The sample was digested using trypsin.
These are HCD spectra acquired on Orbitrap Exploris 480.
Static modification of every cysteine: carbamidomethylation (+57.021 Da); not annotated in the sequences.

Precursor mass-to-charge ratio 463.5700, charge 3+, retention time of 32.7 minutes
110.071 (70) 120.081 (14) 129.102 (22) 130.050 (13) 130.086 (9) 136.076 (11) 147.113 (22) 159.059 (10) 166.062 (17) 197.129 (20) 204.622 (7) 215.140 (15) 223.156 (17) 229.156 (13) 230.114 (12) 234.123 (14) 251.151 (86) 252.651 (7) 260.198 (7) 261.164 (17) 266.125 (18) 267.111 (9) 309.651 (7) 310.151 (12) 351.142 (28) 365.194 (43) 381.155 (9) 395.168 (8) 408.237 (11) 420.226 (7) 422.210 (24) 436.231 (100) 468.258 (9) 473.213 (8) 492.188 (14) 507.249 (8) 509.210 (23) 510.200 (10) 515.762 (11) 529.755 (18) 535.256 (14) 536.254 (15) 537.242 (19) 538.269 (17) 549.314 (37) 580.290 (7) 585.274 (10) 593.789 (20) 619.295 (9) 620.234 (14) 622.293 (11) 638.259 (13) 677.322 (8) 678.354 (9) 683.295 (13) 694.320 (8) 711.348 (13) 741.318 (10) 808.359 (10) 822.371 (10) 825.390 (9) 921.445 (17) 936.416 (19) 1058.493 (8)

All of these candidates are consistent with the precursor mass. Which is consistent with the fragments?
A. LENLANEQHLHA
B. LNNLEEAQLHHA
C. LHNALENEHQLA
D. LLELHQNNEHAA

The answer is C. Count of matched b and y ions: 0 for A, 0 for B, 11 for C and 0 for D.

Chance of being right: 99%
Ion assignments: 110.071 imm(H); 223.156 a2; 251.151 b2; 266.125 HQ internal; 267.111 EH internal; 365.194 b3; 381.155 NEH internal; 395.168 EHQ internal; 408.237 a4; 436.231 b4; 468.258 y4; 509.210 NEHQ internal; 529.755 b9^2+; 549.314 b5; 585.274 b10-17^2+; 593.789 b10^2+; 678.354 b6; 694.320 y6-17; 711.348 y6; 822.371 y7-18; 921.445 b8; 1058.493 b9